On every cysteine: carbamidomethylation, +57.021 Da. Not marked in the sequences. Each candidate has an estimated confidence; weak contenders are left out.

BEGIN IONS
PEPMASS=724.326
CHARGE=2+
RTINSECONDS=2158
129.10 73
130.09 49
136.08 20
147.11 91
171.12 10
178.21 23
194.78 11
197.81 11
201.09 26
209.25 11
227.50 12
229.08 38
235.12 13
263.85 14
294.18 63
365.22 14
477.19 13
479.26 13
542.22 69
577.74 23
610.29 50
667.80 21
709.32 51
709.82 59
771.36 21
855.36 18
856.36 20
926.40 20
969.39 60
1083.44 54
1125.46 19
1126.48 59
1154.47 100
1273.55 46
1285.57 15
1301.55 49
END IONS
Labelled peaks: 147.11 = y(1) +K | 294.18 = y(2) +F | 365.22 = y(3) +A | 479.26 = y(4) +N | 771.36 = y(6) +YE | 610.29 = y(9)^2 +YER | 667.80 = y(10)^2 +D | 229.08 = b(2) +(+26)-SD | 969.39 = b(7) | 1083.44 = b(8) +N | 542.22 = b(8)^2 | 1154.47 = b(9) +A | 577.74 = b(9)^2 | 1301.55 = b(10) +F | 129.10 = y(1)-H2O | 130.09 = y(1)-NH3 | 201.09 = a(2) | 1126.48 = a(9) | 1273.55 = a(10) | 136.08 = Imm-Y
Suggested sequence: (+26)-SDYERYENAFK [likely]
Observed mass: 1446.637 Da

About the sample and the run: Biological source: Flavobacterium johnsoniae UW101. Experimental condition: strain: UW101; extract: SDS-PAGE gel bands, trypsin digest. Proteolysis: trypsin. Data were collected on Orbitrap Fusion Lumos.